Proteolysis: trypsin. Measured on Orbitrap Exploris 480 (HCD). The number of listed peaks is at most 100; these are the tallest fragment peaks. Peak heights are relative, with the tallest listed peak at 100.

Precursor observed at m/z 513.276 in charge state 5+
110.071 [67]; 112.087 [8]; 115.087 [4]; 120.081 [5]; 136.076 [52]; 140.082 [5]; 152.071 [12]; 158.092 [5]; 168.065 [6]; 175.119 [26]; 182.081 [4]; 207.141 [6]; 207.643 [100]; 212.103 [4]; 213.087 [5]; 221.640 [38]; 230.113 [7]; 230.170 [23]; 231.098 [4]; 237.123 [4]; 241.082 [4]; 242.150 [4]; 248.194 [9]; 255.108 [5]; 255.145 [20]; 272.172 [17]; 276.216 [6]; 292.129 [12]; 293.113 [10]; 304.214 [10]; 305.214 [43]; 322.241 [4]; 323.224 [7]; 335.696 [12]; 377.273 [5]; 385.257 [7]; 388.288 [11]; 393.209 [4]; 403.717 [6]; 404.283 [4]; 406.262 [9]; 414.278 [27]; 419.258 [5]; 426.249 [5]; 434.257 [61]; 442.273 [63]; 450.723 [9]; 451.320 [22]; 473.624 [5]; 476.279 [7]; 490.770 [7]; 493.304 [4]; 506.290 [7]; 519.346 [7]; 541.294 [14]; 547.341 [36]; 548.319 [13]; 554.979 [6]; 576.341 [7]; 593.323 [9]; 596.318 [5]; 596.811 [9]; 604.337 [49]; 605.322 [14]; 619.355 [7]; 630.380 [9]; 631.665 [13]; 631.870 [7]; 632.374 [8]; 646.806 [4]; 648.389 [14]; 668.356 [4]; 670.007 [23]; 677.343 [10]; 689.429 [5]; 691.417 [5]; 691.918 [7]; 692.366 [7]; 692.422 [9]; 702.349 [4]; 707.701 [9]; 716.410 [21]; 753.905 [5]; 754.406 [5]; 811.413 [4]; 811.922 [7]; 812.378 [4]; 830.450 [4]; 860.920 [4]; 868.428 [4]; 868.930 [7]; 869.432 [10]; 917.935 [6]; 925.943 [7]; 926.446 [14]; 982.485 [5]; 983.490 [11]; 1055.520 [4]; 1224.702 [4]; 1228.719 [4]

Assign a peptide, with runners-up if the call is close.
#1 (+304.21)-HLDDDEDRK(+304.21)NPAYIPR (almost certain)

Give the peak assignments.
[(110.071, "imm. H"), (442.273, "b1"), (136.076, "imm. Y"), (305.214, "whole tag"), (221.640, "b1^2"), (414.278, "a1"), (175.119, "y1"), (670.007, "y14^3"), (716.410, "y6"), (255.145, "y2-NH3"), (272.172, "y2"), (631.665, "y13^3"), (548.319, "y4"), (335.696, "b3^2"), (707.701, "y15^3"), (450.723, "b5^2"), (593.323, "y12^3"), (112.087, "imm. R-NH3"), (619.355, "y5"), (385.257, "y3"), (554.979, "y11^3"), (158.092, "y1-NH3"), (473.624, "y9^3"), (393.209, "b4^2"), (830.450, "y7")]